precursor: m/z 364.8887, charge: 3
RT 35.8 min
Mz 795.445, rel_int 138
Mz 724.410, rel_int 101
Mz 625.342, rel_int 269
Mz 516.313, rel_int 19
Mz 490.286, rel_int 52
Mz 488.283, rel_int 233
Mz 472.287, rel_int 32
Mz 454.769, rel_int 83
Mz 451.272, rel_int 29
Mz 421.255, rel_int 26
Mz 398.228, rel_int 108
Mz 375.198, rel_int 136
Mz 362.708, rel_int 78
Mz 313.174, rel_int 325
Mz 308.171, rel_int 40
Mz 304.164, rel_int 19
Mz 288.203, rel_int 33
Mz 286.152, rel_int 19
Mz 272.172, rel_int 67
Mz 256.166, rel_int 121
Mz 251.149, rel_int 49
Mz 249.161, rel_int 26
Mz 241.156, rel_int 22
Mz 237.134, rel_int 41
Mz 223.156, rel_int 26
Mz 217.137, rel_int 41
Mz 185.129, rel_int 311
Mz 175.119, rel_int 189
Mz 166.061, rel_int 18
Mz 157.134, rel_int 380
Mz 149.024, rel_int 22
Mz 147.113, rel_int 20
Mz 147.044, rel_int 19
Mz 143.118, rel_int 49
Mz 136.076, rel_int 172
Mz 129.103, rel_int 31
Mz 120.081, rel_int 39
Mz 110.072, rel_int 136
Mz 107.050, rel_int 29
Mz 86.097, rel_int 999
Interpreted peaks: y1 = 175.119, y2 = 304.164, y3 = 375.198, y4 = 488.283, y5 = 625.342, y5++ = 313.174, y6 = 724.410, y6++ = 362.708, y7 = 795.445, y7++ = 398.228, y8++ = 454.769, y9++ = 490.286, b2 = 185.129, y2-H2O = 286.152, a2 = 157.134, internal HL-CO = 223.156, internal VH = 237.134, internal HL = 251.149, internal ALA = 256.166, internal AVH = 308.171, internal LAVH = 421.255, imm(L/I) = 86.097, imm(H) = 110.072
ID: IALAVHLAER
Confidence in the match: 0.99
Other possibilities: none close
Elemental formula: C49H85N15O13
Calculated mass: 1091.6451 Da
Share of listed intensity explained: 85%
Bond coverage: 9 of 9
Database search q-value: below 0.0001
Protein: UDP-glucose 4-epimerase (UDP-galactose 4-epimerase) (FRAAL6008, Q0RD41)
Position in protein: 279-288
Stretches of unproven order: none

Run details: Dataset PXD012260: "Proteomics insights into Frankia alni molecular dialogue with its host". Source species: Frankia alni ACN14a. The sample: strain: ACN14a. Proteolysis was carried out with trypsin. Acquisition instrument: Q Exactive.